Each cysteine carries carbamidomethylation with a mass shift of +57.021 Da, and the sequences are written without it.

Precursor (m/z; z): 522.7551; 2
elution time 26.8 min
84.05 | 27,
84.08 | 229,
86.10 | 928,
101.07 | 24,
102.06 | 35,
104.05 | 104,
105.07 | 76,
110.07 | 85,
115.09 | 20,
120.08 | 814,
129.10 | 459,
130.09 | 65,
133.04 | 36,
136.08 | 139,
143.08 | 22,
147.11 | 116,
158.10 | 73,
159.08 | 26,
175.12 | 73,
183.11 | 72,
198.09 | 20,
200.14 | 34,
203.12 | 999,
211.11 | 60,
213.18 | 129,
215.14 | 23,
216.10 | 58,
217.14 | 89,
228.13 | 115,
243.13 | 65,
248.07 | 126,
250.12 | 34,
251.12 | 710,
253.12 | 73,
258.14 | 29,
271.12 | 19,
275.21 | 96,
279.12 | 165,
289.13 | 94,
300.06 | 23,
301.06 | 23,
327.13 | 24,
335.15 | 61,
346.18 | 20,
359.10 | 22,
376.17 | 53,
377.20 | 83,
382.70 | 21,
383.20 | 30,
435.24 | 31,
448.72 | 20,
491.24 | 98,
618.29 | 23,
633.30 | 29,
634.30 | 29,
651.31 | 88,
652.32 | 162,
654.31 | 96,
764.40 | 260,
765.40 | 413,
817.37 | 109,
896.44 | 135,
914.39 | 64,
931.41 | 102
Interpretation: INYYNTEK
Posterior probability: 0.99
Modifications: none; Molecular formula: C47H69N11O16; Precursor error: +3.1 ppm; Share of listed intensity explained: 33%; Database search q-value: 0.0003; Protein match: P-type Ca(2+) transporter (DPMN_011761, A0A9D4N6R8); Residues: 356-363; Organism: Dreissena polymorpha; Observed mass: 1043.496 Da; Stretches of unproven order: T6-E7
Ion assignments:
m/z 84.05: immonium E-18
m/z 84.08: immonium K-17
m/z 86.10: immonium L/I
m/z 102.06: immonium E
m/z 129.10: y1-18
m/z 130.09: y1-17
m/z 136.08: immonium Y
m/z 147.11: y1
m/z 200.14: a2
m/z 211.11: b2-17
m/z 228.13: b2
m/z 258.14: y2-18
m/z 377.20: y3
m/z 491.24: y4
m/z 654.31: y5
m/z 817.37: y6
m/z 914.39: y7-17
m/z 931.41: y7

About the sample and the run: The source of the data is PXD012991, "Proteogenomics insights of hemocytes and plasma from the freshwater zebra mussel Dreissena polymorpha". The sample originates from Dreissena polymorpha. Digestion protease: trypsin. Measured on Q Exactive.